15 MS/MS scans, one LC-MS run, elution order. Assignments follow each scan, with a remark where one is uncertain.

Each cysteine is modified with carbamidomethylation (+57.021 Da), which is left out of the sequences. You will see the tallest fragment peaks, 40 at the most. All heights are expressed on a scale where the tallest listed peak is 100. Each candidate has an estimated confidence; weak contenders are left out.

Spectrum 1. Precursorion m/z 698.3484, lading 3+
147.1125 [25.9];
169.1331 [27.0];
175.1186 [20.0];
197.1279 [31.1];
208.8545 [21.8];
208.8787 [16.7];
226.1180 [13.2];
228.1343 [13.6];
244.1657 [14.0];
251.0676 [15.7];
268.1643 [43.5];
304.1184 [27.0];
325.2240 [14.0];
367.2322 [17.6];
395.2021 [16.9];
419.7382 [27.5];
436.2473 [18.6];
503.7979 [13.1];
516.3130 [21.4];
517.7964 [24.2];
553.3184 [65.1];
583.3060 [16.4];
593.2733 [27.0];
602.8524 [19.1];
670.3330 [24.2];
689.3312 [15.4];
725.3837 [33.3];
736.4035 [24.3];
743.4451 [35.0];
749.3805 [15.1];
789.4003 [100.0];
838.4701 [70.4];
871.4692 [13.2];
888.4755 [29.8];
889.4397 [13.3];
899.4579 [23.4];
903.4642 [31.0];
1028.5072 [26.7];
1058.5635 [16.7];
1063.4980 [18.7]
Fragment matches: y1 = 147.1125 | y5 = 516.3130 | y8 = 743.4451 | y9 = 903.4642 | y10 = 1063.4980 | b6 = 736.4035 | b7 = 899.4579 | b8 = 1028.5072 | a7 = 871.4692
Match: LHRDTLYECCGAVLQGAK with an M+2 precursor (prob. 90%)

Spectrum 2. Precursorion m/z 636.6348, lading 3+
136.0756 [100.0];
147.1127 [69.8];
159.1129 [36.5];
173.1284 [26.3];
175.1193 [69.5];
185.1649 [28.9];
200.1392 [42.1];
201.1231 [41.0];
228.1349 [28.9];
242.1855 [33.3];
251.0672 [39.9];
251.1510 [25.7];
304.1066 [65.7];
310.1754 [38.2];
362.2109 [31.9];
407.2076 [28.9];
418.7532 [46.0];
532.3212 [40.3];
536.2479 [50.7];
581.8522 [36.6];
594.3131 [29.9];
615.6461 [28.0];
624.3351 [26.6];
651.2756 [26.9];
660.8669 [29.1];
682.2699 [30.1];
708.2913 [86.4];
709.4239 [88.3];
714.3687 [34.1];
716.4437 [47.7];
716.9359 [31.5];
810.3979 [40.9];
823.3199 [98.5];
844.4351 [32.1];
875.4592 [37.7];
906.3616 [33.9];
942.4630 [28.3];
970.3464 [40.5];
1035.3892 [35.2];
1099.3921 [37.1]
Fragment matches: y1 = 175.1193 | y3 = 407.2076 | y4 = 536.2479 | y5 = 651.2756 | y6 = 708.2913 | y7 = 823.3199 | y8 = 970.3464 | y9 = 1099.3921 | b2 = 242.1855 | b7 = 709.4239 | y8-CH4SO = 906.3616
Match: IKVDGPVVEM(+15.99)DGDEMTR with an M+1 precursor (prob. 99%)

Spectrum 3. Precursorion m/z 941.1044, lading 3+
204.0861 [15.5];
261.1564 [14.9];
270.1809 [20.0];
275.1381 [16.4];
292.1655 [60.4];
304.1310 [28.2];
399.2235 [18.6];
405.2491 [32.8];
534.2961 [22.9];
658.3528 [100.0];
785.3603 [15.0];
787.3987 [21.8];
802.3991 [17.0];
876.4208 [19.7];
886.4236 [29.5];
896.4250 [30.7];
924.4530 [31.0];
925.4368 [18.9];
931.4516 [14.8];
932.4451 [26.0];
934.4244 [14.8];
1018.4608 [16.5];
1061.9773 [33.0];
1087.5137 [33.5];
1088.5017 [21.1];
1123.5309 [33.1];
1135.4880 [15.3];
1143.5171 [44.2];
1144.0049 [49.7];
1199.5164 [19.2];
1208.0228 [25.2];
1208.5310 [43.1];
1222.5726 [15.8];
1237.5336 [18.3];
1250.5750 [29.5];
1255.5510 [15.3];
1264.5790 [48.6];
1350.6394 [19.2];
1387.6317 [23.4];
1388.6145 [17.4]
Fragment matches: y7 = 658.3528 | y8 = 787.3987 | y9 = 924.4530 | y10 = 1087.5137 | y11 = 1250.5750 | y12 = 1387.6317 | y16++ = 896.4250 | y18++ = 1018.4608 | y19++ = 1061.9773 | y20++ = 1143.5171 | y21++ = 1208.0228 | y22++ = 1264.5790 | b2 = 292.1655 | b3 = 405.2491 | b4 = 534.2961 | b13++ = 785.3603 | y21-NH3++ = 1199.5164 | y22-H2O++ = 1255.5510 | b2-NH3 = 275.1381 | parent-H2O+++ = 934.4244 | y21++ iso1 = 1208.5310
Match: YKIEYSEDGVTFHYYHEPGQSAAK with an M+2 precursor (prob. 50%); or YKLEYSEDGVTFHYYHEPGQSAAK with an M+2 precursor (prob. 50%)
Mass alone cannot separate the I and L versions.

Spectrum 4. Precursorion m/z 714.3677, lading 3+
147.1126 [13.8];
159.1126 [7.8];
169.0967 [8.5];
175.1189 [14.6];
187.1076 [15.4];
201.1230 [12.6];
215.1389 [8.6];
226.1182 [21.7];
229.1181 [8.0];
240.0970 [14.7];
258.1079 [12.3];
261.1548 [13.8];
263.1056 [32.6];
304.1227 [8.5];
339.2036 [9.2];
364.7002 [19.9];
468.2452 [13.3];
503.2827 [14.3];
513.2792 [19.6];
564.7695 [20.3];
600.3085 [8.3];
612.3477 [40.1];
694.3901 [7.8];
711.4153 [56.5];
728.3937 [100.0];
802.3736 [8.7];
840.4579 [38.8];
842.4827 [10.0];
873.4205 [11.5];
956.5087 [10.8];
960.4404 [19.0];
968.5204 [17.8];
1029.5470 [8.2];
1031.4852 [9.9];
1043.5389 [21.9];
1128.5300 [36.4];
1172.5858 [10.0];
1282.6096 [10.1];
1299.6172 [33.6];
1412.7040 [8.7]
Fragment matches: y1 = 147.1126 | y2 = 261.1548 | y4 = 503.2827 | y6 = 728.3937 | y6++ = 364.7002 | y8 = 956.5087 | y9 = 1043.5389 | y10 = 1172.5858 | b4 = 513.2792 | b5 = 612.3477 | b6 = 711.4153 | b7 = 840.4579 | b8 = 968.5204 | b11 = 1299.6172 | b12 = 1412.7040 | b6-NH3 = 694.3901 | int LD-CO = 201.1230 | int PQ = 226.1182 | int LD = 229.1181 | int EQ-H2O = 240.0970 | int EQ = 258.1079 | int IPQ = 339.2036 | int PQLE = 468.2452
Match: QRLDVVEQESDIPQLENK with an M+1 precursor (prob. 99%)
Protein match: NADH dehydrogenase [ubiquinone] 1 alpha subcomplex subunit 5 (PMEA_00005564, A0AAU9WHB3)

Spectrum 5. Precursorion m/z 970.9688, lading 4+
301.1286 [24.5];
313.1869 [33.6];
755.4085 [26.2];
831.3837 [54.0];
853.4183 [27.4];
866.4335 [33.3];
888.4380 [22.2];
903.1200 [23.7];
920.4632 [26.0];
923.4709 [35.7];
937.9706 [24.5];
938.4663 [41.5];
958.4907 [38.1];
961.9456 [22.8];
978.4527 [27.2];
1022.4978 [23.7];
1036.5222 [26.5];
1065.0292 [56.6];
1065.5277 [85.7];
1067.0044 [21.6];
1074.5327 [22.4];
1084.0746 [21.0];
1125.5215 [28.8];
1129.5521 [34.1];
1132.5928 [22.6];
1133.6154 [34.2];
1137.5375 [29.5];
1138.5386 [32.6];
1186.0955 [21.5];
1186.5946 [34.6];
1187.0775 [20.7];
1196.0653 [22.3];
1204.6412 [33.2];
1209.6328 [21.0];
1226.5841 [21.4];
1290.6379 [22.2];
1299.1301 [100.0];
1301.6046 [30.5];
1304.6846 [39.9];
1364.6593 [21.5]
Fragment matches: y8 = 831.3837 | y9 = 978.4527 | y10 = 1125.5215 | b23++ = 1196.0653 | b9-H2O = 938.4663 | b20-NH3++ = 1022.4978
Match: VNLEEGKDAGQPVHSFPSPASNEVYTFFPAQDADSK with an M+2 precursor (prob. 60%)

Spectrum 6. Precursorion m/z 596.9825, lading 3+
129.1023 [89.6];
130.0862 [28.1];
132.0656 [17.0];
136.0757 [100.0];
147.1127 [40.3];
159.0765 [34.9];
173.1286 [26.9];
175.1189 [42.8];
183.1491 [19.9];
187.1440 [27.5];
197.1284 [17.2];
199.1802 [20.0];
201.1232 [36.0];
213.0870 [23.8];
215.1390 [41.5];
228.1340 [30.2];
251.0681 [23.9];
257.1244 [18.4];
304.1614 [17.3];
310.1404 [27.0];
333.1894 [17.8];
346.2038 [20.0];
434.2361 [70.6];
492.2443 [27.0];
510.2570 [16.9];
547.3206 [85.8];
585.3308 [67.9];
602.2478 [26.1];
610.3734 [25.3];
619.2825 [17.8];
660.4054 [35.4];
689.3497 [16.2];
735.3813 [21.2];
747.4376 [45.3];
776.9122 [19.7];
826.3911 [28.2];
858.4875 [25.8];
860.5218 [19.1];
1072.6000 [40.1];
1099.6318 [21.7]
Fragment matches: y1 = 175.1189 | y3 = 333.1894 | y4 = 434.2361 | y5 = 547.3206 | y6 = 660.4054 | y7 = 747.4376 | y8 = 860.5218 | y10 = 1072.6000 | y11++ = 585.3308 | b3 = 257.1244 | b7 = 619.2825 | int SA = 159.0765 | int LS-CO = 173.1286 | int IT-CO = 187.1440 | int IT-H2O = 197.1284 | int LS = 201.1232 | int PD = 213.0870 | int IT = 215.1390 | int PPD = 310.1404 | int PPDLS = 510.2570 | imm(Y) = 136.0757
Match: AANAGAYPPDLSLITSAR with an M+1 precursor (prob. 99%)

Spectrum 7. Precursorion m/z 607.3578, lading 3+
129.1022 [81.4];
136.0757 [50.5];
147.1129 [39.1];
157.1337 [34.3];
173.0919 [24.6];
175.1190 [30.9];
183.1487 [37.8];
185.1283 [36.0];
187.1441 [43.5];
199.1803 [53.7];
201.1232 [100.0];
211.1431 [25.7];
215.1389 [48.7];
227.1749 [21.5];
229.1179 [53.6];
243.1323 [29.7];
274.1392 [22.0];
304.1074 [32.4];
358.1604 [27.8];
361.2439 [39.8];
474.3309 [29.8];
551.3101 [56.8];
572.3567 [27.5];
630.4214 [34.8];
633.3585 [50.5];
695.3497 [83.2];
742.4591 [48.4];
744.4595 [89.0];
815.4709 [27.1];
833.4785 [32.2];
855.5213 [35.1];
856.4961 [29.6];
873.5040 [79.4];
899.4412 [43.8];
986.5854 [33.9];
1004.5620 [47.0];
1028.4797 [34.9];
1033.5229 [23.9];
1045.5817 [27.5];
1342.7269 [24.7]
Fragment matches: y1 = 147.1129 | y3 = 361.2439 | y4 = 474.3309 | y6 = 630.4214 | y7 = 744.4595 | y8 = 873.5040 | y9 = 986.5854 | b5 = 633.3585 | b7 = 833.4785 | y1-H2O = 129.1022 | b7-H2O = 815.4709 | imm(Y) = 136.0757
Match: YKELVVTLENGVLTIK with an M+1 precursor (prob. 99%)
Protein match: Delta(3),Delta(2)-enoyl-CoA isomerase (PMEA_00028856, A0AAU9VYD0)

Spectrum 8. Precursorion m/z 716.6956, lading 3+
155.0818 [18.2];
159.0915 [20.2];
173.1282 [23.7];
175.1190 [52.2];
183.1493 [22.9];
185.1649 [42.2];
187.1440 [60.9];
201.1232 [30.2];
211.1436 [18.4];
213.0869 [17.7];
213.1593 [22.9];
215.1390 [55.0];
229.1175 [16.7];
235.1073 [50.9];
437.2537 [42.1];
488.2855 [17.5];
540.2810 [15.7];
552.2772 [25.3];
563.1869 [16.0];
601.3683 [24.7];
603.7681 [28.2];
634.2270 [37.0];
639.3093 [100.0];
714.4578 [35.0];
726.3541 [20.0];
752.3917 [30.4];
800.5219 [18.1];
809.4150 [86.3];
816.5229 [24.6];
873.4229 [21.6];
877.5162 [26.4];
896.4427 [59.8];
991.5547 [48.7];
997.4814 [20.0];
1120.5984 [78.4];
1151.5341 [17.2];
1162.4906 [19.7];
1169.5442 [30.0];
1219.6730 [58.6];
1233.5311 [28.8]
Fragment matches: y1 = 175.1190 | y3 = 437.2537 | y4 = 552.2772 | y5 = 639.3093 | y6 = 752.3917 | y7 = 809.4150 | y8 = 896.4427 | y11 = 1169.5442 | b2 = 213.1593 | y11-H2O = 1151.5341 | a2 = 185.1649
Match: VLGPYTFSIGDTSGLSDYVR with an M+1 precursor (prob. 99%)

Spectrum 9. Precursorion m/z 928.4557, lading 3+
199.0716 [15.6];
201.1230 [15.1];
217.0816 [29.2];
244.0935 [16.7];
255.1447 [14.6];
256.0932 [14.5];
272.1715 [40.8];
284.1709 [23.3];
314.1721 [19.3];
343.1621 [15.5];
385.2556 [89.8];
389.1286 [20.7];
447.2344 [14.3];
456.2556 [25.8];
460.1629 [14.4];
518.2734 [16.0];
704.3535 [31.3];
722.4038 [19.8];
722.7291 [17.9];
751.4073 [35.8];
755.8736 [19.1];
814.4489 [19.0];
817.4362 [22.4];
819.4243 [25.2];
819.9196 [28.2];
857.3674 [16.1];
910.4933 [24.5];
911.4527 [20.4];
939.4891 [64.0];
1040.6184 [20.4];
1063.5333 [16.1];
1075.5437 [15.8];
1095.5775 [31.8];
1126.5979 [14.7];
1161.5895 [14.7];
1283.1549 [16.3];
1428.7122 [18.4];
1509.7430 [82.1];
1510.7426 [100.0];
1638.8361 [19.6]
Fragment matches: y2 = 284.1709 | y3 = 447.2344 | y4 = 518.2734 | y5 = 704.3535 | y6 = 817.4362 | y12 = 1509.7430 | y13++ = 819.4243 | b2 = 217.0816 | b4 = 389.1286 | b5 = 460.1629 | b2-H2O = 199.0716 | b3-H2O = 256.0932 | int GDA = 244.0935 | int DVV = 314.1721 | int QDV = 343.1621 | y13++ iso1 = 819.9196 | y12 iso1 = 1510.7426
Match: DTGDAEQDVVIKPGMMYLIWAYHK with an M+3 precursor (prob. 85%); or DTGDAEQ(+0.98)DVVIKPGMMYLIWAYHK with an M+2 precursor (prob. 5%)
A deamidated peptide is hard to tell from a heavier isotope of the unmodified one.

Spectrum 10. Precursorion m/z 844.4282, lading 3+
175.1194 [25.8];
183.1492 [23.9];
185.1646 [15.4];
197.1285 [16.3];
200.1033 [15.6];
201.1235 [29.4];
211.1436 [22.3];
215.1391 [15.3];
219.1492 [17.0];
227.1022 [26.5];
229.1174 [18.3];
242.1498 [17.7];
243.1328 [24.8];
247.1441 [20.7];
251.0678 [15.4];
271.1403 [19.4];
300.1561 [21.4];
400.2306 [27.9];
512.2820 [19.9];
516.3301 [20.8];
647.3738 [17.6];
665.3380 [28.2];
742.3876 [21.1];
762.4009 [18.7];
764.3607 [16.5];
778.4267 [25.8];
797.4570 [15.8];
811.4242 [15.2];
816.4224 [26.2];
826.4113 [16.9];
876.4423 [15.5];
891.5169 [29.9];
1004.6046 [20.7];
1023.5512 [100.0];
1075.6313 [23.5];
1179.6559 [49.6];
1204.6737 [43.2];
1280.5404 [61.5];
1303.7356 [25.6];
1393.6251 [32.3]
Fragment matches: y6 = 797.4570 | y8 = 1023.5512 | y8++ = 512.2820 | b4 = 516.3301 | b5 = 647.3738 | b6 = 762.4009 | b7 = 876.4423 | b10 = 1280.5404 | b11 = 1393.6251 | int PEYLNF = 764.3607
Match: RVFIMDNCEDLIPEYLNFIK with an M+2 precursor (prob. 90%)

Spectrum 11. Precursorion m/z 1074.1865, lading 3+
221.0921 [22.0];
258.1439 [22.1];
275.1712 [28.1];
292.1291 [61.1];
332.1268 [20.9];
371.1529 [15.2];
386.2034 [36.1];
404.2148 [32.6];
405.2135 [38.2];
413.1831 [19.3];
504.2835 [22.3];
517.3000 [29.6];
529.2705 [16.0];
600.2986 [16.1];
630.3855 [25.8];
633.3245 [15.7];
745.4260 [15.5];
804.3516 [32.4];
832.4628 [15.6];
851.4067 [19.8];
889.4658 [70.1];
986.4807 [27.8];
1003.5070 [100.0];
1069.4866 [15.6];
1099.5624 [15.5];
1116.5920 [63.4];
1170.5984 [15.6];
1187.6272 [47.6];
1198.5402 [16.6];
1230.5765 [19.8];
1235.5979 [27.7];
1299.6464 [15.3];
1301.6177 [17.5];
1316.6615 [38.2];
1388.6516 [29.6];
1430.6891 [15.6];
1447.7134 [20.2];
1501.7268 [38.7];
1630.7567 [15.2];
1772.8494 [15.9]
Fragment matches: y2 = 275.1712 | y3 = 404.2148 | y4 = 517.3000 | y5 = 630.3855 | y8 = 889.4658 | y9 = 1003.5070 | y10 = 1116.5920 | y11 = 1187.6272 | y12 = 1316.6615 | y13 = 1447.7134 | b2 = 221.0921 | b3 = 292.1291 | b4 = 405.2135 | b5 = 504.2835 | b6 = 633.3245 | b12 = 1430.6891 | b13 = 1501.7268 | b14 = 1630.7567 | b15++ = 851.4067 | b16 = 1772.8494 | y2-NH3 = 258.1439 | y3-H2O = 386.2034 | y9-NH3 = 986.4807 | y10-NH3 = 1099.5624 | y11-NH3 = 1170.5984 | y12-NH3 = 1299.6464 | int AME = 332.1268
Match: GYALVEYETFKEAEAAMEALNGSDLLEQK with an M+1 precursor (prob. 99%)
Protein match: RNA-binding protein 8A (pdam_00015009, A0A3M6T5I0)

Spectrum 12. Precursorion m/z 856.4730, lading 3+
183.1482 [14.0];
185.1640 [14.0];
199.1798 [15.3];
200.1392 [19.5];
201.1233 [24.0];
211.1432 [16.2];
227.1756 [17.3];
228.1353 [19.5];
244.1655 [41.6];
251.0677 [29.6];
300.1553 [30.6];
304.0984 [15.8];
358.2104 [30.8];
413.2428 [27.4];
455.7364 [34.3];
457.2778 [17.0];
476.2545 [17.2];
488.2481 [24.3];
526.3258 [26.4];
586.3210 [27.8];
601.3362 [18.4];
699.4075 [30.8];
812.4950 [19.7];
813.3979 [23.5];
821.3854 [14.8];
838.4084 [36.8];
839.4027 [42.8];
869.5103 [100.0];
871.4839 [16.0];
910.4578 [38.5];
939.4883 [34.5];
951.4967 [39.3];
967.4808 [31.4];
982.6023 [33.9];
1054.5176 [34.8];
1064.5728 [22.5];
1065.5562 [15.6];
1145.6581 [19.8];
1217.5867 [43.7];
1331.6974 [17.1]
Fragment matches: y2 = 244.1655 | y3 = 358.2104 | y4 = 457.2778 | y5 = 586.3210 | y6 = 699.4075 | y7 = 812.4950 | y8 = 869.5103 | y9 = 982.6023 | y10 = 1145.6581 | y12 = 1331.6974 | b7 = 838.4084 | b8 = 951.4967 | b8++ = 476.2545 | b9 = 1064.5728 | b7-NH3 = 821.3854 | int LI-CO = 199.1798 | int IN-CO = 200.1392 | int LI = 227.1756 | int IN = 228.1353 | int GLLE = 413.2428
Match: FDKYGINLIVADAYLGLLEVNPK with an M+2 precursor (prob. 99%)

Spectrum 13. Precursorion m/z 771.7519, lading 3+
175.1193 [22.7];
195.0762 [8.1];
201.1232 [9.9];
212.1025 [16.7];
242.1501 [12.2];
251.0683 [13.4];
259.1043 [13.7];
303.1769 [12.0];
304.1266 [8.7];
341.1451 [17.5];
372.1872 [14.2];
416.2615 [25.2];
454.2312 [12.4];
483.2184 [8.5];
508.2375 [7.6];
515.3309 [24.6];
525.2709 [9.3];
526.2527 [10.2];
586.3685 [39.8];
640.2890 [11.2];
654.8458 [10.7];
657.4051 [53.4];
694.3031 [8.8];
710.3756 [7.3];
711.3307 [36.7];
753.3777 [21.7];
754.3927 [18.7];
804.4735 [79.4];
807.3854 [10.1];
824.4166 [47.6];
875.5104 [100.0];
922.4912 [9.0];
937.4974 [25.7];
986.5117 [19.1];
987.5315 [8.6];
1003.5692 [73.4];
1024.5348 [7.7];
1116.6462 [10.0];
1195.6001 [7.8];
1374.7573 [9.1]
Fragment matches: y1 = 175.1193 | y2 = 303.1769 | y3 = 416.2615 | y4 = 515.3309 | y5 = 586.3685 | y6 = 657.4051 | y7 = 804.4735 | y8 = 875.5104 | y9 = 1003.5692 | y10 = 1116.6462 | y13 = 1374.7573 | b2 = 212.1025 | b3 = 341.1451 | b4 = 454.2312 | b5 = 525.2709 | b6 = 640.2890 | b7 = 711.3307 | b8 = 824.4166 | b9 = 937.4974 | b10 = 1024.5348 | b12 = 1195.6001 | b2-NH3 = 195.0762 | b5-NH3 = 508.2375 | b7-NH3 = 694.3031 | b8-NH3 = 807.3854 | int LS = 201.1232 | int LQ = 242.1501 | int SGN = 259.1043 | int LSGN = 372.1872 | int PELAD = 526.2527
Match: NPELADALLSGNLQAFAAVLQR with an M+2 precursor (prob. 99%)
Protein match: Ubiquitin-like domain-containing protein (pdam_00003412, A0A3M6TA50)

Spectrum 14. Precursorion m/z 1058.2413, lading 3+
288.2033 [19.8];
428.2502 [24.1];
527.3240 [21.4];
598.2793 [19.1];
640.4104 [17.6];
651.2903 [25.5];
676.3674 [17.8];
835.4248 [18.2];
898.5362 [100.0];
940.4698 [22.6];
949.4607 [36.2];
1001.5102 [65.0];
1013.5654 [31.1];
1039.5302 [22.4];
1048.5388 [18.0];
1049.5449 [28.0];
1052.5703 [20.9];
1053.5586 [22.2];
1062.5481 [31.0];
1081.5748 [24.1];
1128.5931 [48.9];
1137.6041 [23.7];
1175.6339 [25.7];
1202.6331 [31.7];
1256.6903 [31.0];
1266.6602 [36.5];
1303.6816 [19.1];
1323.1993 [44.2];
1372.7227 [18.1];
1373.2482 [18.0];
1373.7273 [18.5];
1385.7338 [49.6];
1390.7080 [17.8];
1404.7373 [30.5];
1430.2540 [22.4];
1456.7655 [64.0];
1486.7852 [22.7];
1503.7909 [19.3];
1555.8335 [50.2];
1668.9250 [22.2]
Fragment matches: y2 = 288.2033 | y8 = 898.5362 | y9 = 1013.5654 | y10 = 1128.5931 | y11 = 1256.6903 | y12 = 1385.7338 | y13 = 1456.7655 | y14 = 1555.8335 | y15 = 1668.9250 | y22++ = 1266.6602 | y23++ = 1323.1993 | y24++ = 1372.7227 | y25++ = 1430.2540 | y26++ = 1486.7852 | b4 = 428.2502 | b5 = 527.3240 | b6 = 640.4104 | b12 = 1390.7080 | b13 = 1503.7909 | b20++ = 1137.6041
Match: AKLDVLEEITDYLIVAEKDDPTLVAELR with an M+1 precursor (prob. 99%)
Protein match: Dystonin (pdam_00009389, A0A3M6TLA7)

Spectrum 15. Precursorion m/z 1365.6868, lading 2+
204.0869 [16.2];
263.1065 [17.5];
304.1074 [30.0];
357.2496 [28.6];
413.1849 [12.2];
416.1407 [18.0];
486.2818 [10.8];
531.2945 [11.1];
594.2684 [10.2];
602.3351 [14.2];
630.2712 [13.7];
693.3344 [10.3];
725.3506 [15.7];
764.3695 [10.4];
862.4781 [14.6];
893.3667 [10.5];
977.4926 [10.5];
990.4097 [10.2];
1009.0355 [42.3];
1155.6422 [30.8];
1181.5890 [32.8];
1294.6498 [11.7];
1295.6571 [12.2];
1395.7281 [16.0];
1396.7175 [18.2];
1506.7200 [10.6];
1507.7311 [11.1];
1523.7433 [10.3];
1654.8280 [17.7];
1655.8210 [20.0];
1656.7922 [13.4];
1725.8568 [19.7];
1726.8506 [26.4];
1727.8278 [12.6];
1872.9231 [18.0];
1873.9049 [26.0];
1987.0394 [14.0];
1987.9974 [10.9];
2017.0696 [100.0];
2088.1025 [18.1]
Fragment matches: y3 = 357.2496 | y7 = 862.4781 | y8 = 977.4926 | y10 = 1181.5890 | y11 = 1294.6498 | y12 = 1395.7281 | y14 = 1654.8280 | y15 = 1725.8568 | y16 = 1872.9231 | b6 = 630.2712 | y13-NH3 = 1506.7200 | b7-H2O = 725.3506 | int NGED = 416.1407 | y11 iso1 = 1295.6571 | y13-NH3 iso1 = 1507.7311 | y14 iso1 = 1655.8210 | y15 iso1 = 1726.8506
Match: TINGEDILFAMQTLGFDNYVEPLK with an M+2 precursor (prob. 90%)
Protein match: Nuclear transcription factor Y subunit beta (pdam_00019064, A0A3M6UEH8)

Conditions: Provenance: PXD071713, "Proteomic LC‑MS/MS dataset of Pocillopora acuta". Taxon: Pocillopora acuta. Conditions of this sample: material: whole larvae (pool of 10); time: stage 4 settler. Peptides were produced with trypsin as the protease. Fragmentation: HCD; instrument: Q Exactive HF.